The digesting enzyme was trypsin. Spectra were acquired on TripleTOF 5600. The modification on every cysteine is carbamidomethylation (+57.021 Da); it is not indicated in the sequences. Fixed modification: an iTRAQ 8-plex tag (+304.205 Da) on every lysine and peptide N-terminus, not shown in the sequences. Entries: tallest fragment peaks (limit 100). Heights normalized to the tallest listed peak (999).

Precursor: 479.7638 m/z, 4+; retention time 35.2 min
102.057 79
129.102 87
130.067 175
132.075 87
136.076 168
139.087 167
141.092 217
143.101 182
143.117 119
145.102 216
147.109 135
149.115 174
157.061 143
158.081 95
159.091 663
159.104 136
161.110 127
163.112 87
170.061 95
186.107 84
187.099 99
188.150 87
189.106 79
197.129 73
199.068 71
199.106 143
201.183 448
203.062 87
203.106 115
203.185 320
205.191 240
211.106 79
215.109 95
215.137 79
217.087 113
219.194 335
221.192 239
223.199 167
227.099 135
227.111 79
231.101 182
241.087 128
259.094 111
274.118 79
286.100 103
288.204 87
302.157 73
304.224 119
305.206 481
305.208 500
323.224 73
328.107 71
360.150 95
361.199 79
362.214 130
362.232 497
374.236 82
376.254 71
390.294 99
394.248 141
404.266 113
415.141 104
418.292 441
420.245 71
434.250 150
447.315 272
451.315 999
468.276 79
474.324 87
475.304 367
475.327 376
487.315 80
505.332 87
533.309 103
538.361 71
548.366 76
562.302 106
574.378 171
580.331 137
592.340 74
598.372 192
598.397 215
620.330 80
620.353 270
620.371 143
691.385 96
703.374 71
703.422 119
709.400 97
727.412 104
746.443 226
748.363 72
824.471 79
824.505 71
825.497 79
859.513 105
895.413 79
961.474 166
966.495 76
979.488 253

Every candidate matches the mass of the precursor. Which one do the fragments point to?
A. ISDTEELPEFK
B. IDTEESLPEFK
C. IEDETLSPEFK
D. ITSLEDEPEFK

A
How many b and y ions match? 7 for A, 5 for B, 4 for C and 4 for D.

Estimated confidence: 99%
Peak assignments:
451.315  y1
598.397  y2
824.471  y4
418.292  b1
505.332  b2
620.353  b3
979.488  b6
487.315  b2-18
961.474  b6-18
390.294  a1